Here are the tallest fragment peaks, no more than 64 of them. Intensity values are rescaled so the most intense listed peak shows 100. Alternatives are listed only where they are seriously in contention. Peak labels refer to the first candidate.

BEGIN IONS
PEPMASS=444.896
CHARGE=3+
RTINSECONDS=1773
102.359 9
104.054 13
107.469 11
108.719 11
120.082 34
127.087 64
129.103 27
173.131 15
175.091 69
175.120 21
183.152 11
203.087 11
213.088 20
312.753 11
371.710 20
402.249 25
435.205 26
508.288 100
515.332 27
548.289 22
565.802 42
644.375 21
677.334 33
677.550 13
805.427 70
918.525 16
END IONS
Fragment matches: 175.12 y1; 435.21 y3; 548.29 y4; 677.33 y5; 805.43 y6; 508.29 y8^2+; 565.80 y9^2+; 203.09 b2; 175.09 a2; 213.09 DP internal; 104.05 Imm-M
Peptide: AMDPLKELMER (confidence 0.99)
Molecular formula: C56H97N15O18S2
Calculated monoisotopic mass: 1331.6577 Da
Cleavages seen: 7 of 10
Precursor neutral mass: 1331.666 Da
Residues whose order the peaks leave open: A1-M2, P4-L5, M9-E10

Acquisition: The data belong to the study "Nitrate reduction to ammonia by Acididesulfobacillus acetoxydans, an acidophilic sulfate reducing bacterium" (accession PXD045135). Organism of origin: Acididesulfobacillus acetoxydans. The sample: strain: DSM 29876; material: cells; medium: anoxic basal medium with glycerol and yeast extract; time: mid-exponential phase; treatment: nitrate as electron acceptor (20 mM nitrate). The digesting enzyme was trypsin. The instrument in this experiment was Orbitrap Exploris 480; ions were fragmented by HCD.